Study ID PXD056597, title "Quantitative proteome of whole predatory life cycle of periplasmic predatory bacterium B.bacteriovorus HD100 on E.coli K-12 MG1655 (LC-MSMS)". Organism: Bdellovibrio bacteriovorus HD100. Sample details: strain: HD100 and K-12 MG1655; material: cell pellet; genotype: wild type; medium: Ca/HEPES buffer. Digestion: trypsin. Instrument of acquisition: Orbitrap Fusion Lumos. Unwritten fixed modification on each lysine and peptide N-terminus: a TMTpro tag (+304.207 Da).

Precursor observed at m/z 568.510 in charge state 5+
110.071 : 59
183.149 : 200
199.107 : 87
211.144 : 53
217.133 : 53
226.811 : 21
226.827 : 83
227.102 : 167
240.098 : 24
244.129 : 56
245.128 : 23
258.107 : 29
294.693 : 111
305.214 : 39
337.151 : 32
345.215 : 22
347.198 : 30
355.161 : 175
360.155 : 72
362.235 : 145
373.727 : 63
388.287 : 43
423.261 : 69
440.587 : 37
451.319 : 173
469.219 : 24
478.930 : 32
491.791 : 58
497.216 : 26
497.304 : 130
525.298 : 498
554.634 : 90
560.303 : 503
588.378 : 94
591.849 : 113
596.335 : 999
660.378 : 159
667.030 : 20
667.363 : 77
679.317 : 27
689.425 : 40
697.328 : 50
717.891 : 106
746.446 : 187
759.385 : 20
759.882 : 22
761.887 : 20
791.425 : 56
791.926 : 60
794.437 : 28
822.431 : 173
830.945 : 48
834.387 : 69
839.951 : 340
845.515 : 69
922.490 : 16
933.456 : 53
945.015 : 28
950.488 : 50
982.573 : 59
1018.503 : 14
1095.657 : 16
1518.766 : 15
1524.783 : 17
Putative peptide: GYAPEQPIPFDHSLHVGTHK
Certainty: 0.99
Runners-up: none
Matched intensity: 90%
Cleavages seen: 17 of 19
Source protein: Cytochrome c3 (Bd1607, Q6MMM0)
Residues: 41-60
Precursor neutral mass: 2837.514 Da
Assignments: 110.071 = imm(H); 183.149 = internal PI-CO; 199.107 = internal PE-CO; 211.144 = internal PI; 217.133 = internal PF-CO; 227.102 = internal PE; 240.098 = internal EQ-H2O; 245.128 = internal PF; 258.107 = internal EQ; 294.693 = y2^2; 305.214 = cleaved tag; 337.151 = internal PEQ-H2O; 345.215 = y3^2; 355.161 = internal PEQ; 360.155 = internal PFD; 362.235 = b1; 373.727 = y4^2; 423.261 = y5^2; 440.587 = y9^3; 451.319 = y1; 478.930 = y10^3; 491.791 = y6^2; 497.216 = internal PFDH; 497.304 = a2; 525.298 = b2; 560.303 = y12^3; 588.378 = y2; 591.849 = y8^2; 596.335 = b3; 660.378 = y9^2; 689.425 = y3; 697.328 = internal PFDHSL; 717.891 = y10^2; 746.446 = y4; 791.425 = y11^2; 791.926 = y11^2 isotope; 794.437 = a5; 822.431 = b5; 830.945 = y12-H2O^2; 839.951 = y12^2; 845.515 = y5; 922.490 = a6; 933.456 = b6-NH3; 945.015 = y14^2; 950.488 = b6; 982.573 = y6; 1095.657 = y7